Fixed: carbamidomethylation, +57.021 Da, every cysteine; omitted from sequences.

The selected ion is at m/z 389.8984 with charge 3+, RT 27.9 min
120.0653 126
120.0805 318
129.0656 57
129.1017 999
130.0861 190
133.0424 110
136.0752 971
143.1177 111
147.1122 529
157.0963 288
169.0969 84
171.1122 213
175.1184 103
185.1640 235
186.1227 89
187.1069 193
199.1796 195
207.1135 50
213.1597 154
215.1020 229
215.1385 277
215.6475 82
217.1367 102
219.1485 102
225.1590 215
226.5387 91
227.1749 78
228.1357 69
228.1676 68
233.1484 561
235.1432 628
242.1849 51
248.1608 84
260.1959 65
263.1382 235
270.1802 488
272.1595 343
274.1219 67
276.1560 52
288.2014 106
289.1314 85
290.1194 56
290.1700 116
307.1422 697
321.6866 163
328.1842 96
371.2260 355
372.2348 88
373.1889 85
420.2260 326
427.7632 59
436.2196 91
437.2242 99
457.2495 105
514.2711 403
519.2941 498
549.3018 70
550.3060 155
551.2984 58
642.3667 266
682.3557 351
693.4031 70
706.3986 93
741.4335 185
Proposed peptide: VDVIVKGPGAGR, confident
Error: -3.2 ppm
Bond coverage: 7 of 11
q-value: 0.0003
Protein: Small ribosomal subunit protein uS11 (rpsK, H9UD71)
Position in protein: 82-93
Organism: Fervidobacterium pennivorans
Explained peaks:
175.1184,y1
187.1069,a2
215.1020,b2
321.6866,y7++
427.7632,y9++
457.2495,y5
514.2711,y6
642.3667,y7
741.4335,y8

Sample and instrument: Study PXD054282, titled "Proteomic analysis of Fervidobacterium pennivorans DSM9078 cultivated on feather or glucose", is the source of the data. Source organism: Fervidobacterium pennivorans DSM 9078. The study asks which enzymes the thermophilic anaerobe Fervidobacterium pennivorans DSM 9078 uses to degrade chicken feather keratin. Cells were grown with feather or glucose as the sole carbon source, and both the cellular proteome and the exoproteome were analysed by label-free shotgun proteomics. Digestion was done with trypsin. Analysis was carried out on Orbitrap Exploris 480.